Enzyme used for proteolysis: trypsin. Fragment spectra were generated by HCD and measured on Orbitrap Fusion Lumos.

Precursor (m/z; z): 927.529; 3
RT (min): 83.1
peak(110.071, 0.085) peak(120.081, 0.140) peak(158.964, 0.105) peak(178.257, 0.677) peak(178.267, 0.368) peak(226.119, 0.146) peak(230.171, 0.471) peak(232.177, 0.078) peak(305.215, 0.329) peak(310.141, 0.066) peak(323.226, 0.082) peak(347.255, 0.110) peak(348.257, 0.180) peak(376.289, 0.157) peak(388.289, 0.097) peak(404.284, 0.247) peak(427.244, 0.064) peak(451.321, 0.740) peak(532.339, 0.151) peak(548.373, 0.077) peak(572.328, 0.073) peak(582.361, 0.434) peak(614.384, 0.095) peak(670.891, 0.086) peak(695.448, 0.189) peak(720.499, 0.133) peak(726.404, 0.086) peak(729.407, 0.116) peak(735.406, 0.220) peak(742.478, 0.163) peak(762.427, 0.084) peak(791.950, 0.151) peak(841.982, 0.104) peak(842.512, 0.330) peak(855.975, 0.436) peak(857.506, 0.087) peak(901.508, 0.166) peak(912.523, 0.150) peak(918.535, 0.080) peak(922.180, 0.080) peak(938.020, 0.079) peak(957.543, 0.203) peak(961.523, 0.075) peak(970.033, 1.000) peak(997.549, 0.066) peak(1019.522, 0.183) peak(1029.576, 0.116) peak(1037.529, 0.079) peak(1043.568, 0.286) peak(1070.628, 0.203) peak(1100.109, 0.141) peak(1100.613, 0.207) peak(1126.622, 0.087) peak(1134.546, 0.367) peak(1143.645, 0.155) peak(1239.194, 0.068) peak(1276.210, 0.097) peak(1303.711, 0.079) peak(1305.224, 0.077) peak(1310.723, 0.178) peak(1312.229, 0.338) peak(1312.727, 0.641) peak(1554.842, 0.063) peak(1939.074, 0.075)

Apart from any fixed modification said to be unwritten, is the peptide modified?
Yes: a TMTpro tag on the N-terminus and a TMTpro tag on K18.

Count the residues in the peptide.
18 residues in total.

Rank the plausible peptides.
[+304.2071]-VQTERPQPQTLQLDFLMK[+304.2071]
Confidence: 0.99
Alternatives: none

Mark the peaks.
  120.081 Imm-F
  226.119 internal PQ
  305.215 intact tag
  376.289 a1
  404.284 b1
  451.321 y1
  532.339 b2
  572.328 b7 2+
  582.361 y2
  695.448 y3
  726.404 b10-H2O 2+
  735.406 b10 2+
  762.427 b4
  791.950 b11 2+
  842.512 y4
  855.975 b12 2+
  901.508 b5-NH3
  912.523 b13 2+
  918.535 b5
  957.543 y5
  961.523 b14-NH3 2+
  970.033 b14 2+
  1043.568 b15 2+
  1070.628 y6
  1100.109 b16 2+
  1100.613 b16 2+ isotope
  1126.622 b7-NH3
  1143.645 b7
  1939.074 b14

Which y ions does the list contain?
y1, y2, y3, y4, y5 and y6.